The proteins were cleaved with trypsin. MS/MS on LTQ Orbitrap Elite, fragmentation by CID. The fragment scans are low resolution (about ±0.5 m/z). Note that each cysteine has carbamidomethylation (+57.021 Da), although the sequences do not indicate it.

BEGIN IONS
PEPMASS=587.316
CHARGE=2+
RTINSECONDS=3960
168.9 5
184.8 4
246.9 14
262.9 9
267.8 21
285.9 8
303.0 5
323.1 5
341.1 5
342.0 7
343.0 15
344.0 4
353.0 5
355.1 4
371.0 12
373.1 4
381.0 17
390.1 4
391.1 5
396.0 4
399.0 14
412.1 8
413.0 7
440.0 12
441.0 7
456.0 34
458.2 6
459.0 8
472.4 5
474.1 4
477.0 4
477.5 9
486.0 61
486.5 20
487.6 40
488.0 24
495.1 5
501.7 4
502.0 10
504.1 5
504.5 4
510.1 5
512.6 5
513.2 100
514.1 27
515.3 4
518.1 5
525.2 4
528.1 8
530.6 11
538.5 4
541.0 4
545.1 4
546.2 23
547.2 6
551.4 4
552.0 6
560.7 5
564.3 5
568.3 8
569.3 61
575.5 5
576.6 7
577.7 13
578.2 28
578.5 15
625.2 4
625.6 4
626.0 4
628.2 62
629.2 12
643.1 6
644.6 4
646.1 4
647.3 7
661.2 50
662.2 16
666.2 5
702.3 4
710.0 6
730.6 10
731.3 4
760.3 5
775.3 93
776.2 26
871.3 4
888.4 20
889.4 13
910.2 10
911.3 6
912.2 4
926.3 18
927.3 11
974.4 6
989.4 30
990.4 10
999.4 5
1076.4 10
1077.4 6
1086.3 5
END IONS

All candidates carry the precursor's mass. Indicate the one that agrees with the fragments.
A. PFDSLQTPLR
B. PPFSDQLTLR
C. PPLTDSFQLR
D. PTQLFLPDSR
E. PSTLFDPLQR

Best fit: E

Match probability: 0.99
Fragment ions:
y2 303.0
y4 513.2
y5 628.2
y6 775.3
y7 888.4
y8 989.4
y9 1076.4
b4 399.0
b5 546.2
b6 661.2
b8 871.3
b9 999.4
b4-H2O 381.0
b5-H2O 528.1
b6-H2O 643.1
a5 518.1
p-H2O²⁺ 578.2
y4 13C 514.1
b5 13C 547.2
y5 13C 629.2
b6 13C 662.2
y6 13C 776.2
y7 13C 889.4
y8 13C 990.4
y9 13C 1077.4